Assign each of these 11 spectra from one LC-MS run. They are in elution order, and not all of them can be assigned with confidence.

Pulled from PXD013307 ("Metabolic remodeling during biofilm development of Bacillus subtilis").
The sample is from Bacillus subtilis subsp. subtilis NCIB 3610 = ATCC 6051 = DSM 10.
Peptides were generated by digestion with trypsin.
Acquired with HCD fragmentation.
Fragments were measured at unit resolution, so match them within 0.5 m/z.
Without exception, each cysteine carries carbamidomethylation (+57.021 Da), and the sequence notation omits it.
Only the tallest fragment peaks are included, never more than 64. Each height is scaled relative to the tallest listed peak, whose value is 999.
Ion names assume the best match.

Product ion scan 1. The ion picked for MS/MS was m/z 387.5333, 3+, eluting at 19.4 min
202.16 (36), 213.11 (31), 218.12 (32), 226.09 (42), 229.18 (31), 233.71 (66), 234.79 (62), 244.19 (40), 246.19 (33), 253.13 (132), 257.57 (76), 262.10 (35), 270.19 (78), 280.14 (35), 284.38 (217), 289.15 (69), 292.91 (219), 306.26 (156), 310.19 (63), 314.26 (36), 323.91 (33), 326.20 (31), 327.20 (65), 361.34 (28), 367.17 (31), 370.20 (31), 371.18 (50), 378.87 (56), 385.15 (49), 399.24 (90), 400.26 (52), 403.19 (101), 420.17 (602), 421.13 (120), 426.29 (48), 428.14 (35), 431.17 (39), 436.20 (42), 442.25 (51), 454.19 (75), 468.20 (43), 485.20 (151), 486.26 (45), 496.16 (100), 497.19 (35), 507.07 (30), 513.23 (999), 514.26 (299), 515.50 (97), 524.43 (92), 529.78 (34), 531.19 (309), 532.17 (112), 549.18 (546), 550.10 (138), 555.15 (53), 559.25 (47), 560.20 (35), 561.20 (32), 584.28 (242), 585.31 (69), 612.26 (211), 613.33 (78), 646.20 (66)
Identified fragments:
- 306.26: y2 +MR
- 420.17: y3 +N
- 549.18: y4 +E
- 524.43: y8^2+
- 270.19: b2 +IR
- 399.24: b3 +E
- 513.23: b4 +N
- 612.26: b5 +V
- 403.19: y3-NH3
- 253.13: b2-NH3
- 421.13: y3 isotope
- 514.26: b4 isotope
- 550.10: y4 isotope
- 613.33: b5 isotope
Rank 1: IRENVENMR (confidence 99%)

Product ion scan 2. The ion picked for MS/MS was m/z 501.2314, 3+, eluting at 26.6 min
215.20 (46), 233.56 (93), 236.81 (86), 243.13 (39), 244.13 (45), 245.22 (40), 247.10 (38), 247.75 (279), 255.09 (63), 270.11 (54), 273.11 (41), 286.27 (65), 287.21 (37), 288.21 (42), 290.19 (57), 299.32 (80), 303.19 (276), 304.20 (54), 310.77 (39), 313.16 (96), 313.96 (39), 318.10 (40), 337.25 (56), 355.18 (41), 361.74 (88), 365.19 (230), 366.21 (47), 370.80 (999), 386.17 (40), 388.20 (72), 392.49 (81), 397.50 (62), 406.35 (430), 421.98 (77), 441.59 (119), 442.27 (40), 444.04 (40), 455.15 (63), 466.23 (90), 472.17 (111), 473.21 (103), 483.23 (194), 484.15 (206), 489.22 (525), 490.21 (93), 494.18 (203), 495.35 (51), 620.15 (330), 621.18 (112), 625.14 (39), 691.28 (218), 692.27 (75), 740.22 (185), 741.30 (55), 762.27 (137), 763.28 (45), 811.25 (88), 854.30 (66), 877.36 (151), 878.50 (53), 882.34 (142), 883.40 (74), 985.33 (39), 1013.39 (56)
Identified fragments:
- 303.19: y3 +GAR
- 489.22: y4 +W
- 620.15: y5 +M
- 691.28: y6 +A
- 762.27: y7 +A
- 877.36: y8 +D
- 365.19: b3 +RAH
- 494.18: b4 +E
- 313.16: b5^2+ +M
- 740.22: b6 +D
- 370.80: b6^2+
- 811.25: b7 +A
- 406.35: b7^2+
- 882.34: b8 +A
- 441.59: b8^2+
- 1013.39: b9 +M
- 472.17: y4-NH3
- 361.74: b6-H2O^2+
- 466.23: a4
- 247.75: b4^2+ or b6^3+
- 366.21: b3 isotope
- 490.21: y4 isotope
- 495.35: b4 isotope
- 621.18: y5 isotope
- 692.27: y6 isotope
- 741.30: b6 isotope
- 763.28: y7 isotope
- 878.50: y8 isotope
- 883.40: b8 isotope
Rank 1: RAHEMDAAMWGAR (confidence 99%)

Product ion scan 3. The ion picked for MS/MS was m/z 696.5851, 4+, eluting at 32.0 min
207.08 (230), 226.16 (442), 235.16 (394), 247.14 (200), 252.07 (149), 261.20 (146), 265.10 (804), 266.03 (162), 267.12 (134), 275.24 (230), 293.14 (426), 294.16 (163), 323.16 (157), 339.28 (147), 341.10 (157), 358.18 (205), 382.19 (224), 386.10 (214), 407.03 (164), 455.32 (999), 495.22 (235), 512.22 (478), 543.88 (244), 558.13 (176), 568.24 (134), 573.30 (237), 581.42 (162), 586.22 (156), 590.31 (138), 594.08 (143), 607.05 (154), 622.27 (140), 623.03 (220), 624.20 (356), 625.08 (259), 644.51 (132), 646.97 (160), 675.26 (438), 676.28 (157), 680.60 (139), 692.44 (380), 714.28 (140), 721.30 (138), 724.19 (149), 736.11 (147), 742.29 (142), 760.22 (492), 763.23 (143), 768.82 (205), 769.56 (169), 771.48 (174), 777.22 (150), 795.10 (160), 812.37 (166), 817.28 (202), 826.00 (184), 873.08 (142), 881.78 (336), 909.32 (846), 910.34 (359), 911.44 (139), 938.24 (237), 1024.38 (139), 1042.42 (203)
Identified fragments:
- 261.20: y2 +NK
- 358.18: y3 +P
- 455.32: y4 +P
- 512.22: y5 +G
- 675.26: y6 +Y
- 812.37: y7 +H
- 909.32: y8 +P
- 624.20: y11^2+ +PQI
- 293.14: b2 +EY
- 586.22: b5 +VGH
- 742.29: b7 +GV
- 1042.42: b10 +GQD
- 646.97: b12^2+ +LH
- 768.82: b14^2+ +ED
- 817.28: b15^2+ +P
- 881.78: b16^2+ +Q
- 938.24: b17^2+ +I
- 341.10: y3-NH3
- 495.22: y5-NH3
- 568.24: b5-H2O
- 1024.38: b10-H2O
- 265.10: a2
- 692.44: prec-H2O^4+
- 676.28: y6 isotope
- 910.34: y8 isotope
Rank 1: EYVGHGVGQDLHEDPQIPHYGPPNK (confidence 99%)

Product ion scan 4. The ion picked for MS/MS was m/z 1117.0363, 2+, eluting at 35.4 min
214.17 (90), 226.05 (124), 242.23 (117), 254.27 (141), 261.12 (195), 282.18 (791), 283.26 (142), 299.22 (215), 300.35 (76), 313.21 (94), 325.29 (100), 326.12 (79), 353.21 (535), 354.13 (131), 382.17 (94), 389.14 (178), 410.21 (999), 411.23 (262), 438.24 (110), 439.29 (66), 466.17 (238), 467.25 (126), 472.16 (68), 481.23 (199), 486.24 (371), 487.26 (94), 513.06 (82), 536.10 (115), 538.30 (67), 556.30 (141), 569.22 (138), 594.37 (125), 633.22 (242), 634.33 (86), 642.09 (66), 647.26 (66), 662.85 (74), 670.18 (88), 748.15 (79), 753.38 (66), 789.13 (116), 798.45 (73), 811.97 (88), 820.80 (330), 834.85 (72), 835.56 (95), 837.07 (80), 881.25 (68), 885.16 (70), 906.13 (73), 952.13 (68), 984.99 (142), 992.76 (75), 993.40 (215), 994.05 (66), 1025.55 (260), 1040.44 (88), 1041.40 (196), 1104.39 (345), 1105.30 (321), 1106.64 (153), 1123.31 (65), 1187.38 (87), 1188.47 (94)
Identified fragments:
- 261.12: y2 +NK
- 389.14: y3 +Q
- 486.24: y4 +P
- 633.22: y5 +M[+15.9949]
- 748.15: y6 +D
- 1104.39: y10
- 820.80: y14^2+
- 282.18: b3 +AIP
- 353.21: b4 +A
- 466.17: b5 +I
- 594.37: b6 +Q
- 254.27: a3
- 438.24: a5
- 354.13: b4 isotope
- 487.26: y4 isotope
- 634.33: y5 isotope
Rank 1: AIPAIQPYQM[+15.9949]PTASDM[+15.9949]PQNK (confidence 99%)

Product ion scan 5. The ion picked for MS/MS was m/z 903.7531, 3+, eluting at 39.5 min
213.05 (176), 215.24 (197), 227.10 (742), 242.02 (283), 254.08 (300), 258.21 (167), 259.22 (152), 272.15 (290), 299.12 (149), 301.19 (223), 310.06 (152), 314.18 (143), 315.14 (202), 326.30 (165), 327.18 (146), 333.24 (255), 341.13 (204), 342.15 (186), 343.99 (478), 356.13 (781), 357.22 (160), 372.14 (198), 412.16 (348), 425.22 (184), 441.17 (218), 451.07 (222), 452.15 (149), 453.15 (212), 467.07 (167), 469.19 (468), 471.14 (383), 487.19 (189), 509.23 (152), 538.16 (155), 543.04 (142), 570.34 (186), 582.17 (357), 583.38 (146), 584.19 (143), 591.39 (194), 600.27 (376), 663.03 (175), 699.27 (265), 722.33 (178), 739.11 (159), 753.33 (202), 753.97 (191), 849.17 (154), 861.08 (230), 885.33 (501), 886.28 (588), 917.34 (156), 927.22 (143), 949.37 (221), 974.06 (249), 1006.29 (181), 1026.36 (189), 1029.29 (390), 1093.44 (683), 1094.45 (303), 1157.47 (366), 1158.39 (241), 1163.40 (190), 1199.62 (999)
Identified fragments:
- 451.07: y3 +EM[+15.9949]R
- 1157.47: y9
- 949.37: y16^2+
- 343.99: b3 +LDD
- 441.17: b4 +P
- 699.27: b6 +EE
- 1006.29: y17^2+ or b9-H2O
- 1158.39: y9 isotope
Rank 1: LDDPEEIIVNTQGKPM[+15.9949]SPYDEM[+15.9949]R (confidence 90%)

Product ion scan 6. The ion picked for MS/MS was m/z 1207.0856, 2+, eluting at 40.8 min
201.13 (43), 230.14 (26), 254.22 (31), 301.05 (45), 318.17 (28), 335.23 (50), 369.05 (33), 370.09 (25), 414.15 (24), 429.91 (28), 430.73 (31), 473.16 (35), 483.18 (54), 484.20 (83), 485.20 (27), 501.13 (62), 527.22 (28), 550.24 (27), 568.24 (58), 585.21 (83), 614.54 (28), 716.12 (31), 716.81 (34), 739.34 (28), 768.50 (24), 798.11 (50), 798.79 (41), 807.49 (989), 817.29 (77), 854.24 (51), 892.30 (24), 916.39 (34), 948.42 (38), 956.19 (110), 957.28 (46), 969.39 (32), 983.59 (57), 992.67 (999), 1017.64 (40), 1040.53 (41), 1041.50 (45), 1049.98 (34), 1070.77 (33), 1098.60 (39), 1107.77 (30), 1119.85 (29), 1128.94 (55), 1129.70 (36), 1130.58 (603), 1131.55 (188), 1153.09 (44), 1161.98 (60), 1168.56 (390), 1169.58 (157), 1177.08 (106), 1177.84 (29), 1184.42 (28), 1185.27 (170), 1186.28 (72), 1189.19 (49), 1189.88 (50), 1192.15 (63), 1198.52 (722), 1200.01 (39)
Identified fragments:
- 335.23: y2 +CR
- 585.21: y4 +HI
- 716.12: y5 +M
- 817.29: y6 +T
- 916.39: y7 +V
- 1130.58: y9 +LT
- 807.49: y13^2+
- 992.67: y17^2+
- 201.13: b2 +SI
- 501.13: b5 +NDA
- 956.19: b9
- 1168.56: b11 +PD
- 568.24: y4-NH3
- 483.18: b5-H2O
- 484.20: b5-NH3
- 473.16: a5
- 485.20: b5-NH3 isotope
- 957.28: b9 isotope
- 1131.55: y9 isotope
- 1169.58: b11 isotope
Rank 1: SINDAIADRPDDLTVTMHICR (confidence 99%)

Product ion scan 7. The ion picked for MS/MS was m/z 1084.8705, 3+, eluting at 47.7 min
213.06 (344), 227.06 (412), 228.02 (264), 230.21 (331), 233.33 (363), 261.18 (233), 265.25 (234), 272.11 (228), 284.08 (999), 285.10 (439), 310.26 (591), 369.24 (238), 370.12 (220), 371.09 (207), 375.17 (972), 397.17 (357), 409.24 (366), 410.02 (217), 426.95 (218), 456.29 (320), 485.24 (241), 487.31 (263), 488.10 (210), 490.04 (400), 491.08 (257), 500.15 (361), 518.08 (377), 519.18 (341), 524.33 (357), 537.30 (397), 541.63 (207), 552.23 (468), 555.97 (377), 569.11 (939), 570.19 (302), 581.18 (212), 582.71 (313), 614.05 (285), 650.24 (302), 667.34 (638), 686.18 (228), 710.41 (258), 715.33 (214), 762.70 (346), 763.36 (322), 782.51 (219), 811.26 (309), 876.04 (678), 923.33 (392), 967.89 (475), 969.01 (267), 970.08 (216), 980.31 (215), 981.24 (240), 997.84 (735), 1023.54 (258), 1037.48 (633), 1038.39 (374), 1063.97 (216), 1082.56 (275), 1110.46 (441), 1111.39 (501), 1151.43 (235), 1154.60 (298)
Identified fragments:
- 310.26: y2 +YK
- 409.24: y3 +V
- 537.30: y4 +Q
- 369.24: y6^2+ +TV
- 923.33: y8 +GE
- 1037.48: y9 +N
- 876.04: y15^2+
- 552.23: b5
- 667.34: b6 +D
- 811.26: b8 +GS
- 1110.46: b10 +WI
- 555.97: b10^2+
- 1082.56: a10
- 1038.39: y9 isotope
Rank 1: QRGPIDGSWIYTQPEPYNINGETVQVYK (confidence 98%)

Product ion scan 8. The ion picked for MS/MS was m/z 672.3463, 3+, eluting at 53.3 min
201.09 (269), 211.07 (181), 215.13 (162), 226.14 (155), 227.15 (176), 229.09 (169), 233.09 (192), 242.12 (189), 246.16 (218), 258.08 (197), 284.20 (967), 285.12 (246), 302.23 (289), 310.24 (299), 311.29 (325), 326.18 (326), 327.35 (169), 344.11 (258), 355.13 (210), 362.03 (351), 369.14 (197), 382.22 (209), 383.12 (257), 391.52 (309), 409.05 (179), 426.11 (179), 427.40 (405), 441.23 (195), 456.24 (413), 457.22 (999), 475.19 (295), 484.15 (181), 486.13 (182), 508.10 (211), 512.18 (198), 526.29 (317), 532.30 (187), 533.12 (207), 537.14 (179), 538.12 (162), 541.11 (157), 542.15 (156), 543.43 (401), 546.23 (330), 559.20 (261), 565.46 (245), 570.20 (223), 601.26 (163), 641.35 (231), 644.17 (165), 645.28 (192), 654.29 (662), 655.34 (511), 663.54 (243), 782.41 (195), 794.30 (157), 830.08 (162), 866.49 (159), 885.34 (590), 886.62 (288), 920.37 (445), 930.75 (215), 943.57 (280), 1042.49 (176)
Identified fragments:
- 362.03: y4
- 475.19: y5 +I
- 546.23: y6 +A
- 645.28: y7 +V
- 920.37: y9 +DC
- 344.11: b3 +M[+15.9949]PV
- 457.22: b4 +L
- 570.20: b5 +I
- 641.35: b6 +A
- 885.34: b8 +ED
Rank 1: M[+15.9949]PVLIAEDPLDCVAIGTGK (confidence 99%)

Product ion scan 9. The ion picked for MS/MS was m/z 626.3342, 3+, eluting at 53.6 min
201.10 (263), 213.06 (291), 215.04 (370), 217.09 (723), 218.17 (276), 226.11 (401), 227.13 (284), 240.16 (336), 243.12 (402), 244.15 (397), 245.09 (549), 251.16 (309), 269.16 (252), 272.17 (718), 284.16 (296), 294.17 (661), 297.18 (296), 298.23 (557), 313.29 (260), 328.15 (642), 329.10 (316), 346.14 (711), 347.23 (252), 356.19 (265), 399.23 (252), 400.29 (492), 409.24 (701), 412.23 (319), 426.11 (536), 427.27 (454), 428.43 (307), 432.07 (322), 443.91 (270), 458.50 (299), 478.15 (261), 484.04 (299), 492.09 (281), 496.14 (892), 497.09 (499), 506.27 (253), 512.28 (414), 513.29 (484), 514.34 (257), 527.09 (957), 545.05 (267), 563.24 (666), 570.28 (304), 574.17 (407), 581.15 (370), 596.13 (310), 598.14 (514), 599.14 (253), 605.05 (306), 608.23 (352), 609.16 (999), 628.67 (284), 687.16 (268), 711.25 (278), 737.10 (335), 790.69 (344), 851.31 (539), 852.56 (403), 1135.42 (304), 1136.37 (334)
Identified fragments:
- 294.17: y2 +M[+15.9949]K
- 409.24: y3 +D
- 496.14: y4 +S
- 609.16: y5 +L
- 737.10: y6 +Q
- 851.31: y7 +N
- 1135.42: y11
- 790.69: y15^2+
- 298.23: b3 +LAI
- 478.15: y4-H2O
Rank 1: LAIPFTVGGGINQLSDM[+15.9949]K (confidence 90%)

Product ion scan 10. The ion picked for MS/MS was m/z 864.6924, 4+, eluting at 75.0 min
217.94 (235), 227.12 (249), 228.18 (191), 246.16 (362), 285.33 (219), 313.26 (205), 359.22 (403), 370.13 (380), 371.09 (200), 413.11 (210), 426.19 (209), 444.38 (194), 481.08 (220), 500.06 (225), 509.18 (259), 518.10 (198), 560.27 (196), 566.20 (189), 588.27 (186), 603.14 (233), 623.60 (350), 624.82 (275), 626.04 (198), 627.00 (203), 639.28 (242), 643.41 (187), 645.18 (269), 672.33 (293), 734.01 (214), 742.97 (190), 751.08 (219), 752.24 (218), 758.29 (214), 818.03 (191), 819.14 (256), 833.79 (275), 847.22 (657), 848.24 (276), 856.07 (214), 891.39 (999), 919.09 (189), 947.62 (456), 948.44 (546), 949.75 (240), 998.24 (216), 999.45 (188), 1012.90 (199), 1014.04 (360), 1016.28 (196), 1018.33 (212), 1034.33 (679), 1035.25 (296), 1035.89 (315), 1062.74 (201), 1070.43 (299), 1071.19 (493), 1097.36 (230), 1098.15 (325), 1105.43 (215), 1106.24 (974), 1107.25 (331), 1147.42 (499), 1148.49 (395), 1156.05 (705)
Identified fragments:
- 246.16: y2 +VK
- 359.22: y3 +L
- 645.18: y6 +NTA
- 758.29: y7 +L
- 891.39: y16^2+
- 947.62: y17^2+ +I
- 1012.90: y18^2+ +M
- 1070.43: y19^2+ +N
- 1105.43: y20^2+ +A
- 370.13: b4
- 588.27: b6 +SM
- 1034.33: b10
- 1147.42: b11 +I
- 1016.28: b10-H2O
- 1035.25: b10 isotope
- 1148.49: b11 isotope
Rank 1: IGAQSMTESEIVANMIAQLIEHDTDLNTALVK (confidence 90%)

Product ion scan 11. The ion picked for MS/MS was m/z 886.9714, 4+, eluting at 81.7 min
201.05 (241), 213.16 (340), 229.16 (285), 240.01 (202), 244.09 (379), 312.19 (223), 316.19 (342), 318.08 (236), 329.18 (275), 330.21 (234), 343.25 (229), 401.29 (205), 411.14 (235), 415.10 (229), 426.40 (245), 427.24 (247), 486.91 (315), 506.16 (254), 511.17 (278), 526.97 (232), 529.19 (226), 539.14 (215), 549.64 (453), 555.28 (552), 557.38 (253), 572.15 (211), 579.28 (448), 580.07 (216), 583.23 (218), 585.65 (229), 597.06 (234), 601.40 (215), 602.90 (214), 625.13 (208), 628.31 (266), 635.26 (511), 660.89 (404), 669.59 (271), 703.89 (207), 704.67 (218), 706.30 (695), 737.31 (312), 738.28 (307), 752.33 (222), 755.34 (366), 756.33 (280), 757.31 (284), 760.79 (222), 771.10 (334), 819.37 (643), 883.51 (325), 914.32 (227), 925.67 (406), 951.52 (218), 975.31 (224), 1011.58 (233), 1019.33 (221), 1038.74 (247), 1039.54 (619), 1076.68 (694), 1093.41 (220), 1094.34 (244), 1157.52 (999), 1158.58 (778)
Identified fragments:
- 244.09: y2 +PK
- 757.31: y7
- 1157.52: y11
- 579.28: y11^2+
- 660.89: y12^2+ +Y
- 760.79: y14^2+ +LS
- 925.67: y17^2+ +ESI
- 213.16: b2 +LV
- 555.28: b5 +ENV
- 755.34: b7 +SL
- 951.52: b9 +PV
- 1158.58: y11 isotope
Rank 1: LVENVSLPVFAVSLGAVESILSYPATMSHAAM[+15.9949]PK (confidence 80%) or LVENVSLPVFAVSLGAVESILSYPATM[+15.9949]SHAAMPK (confidence 5%)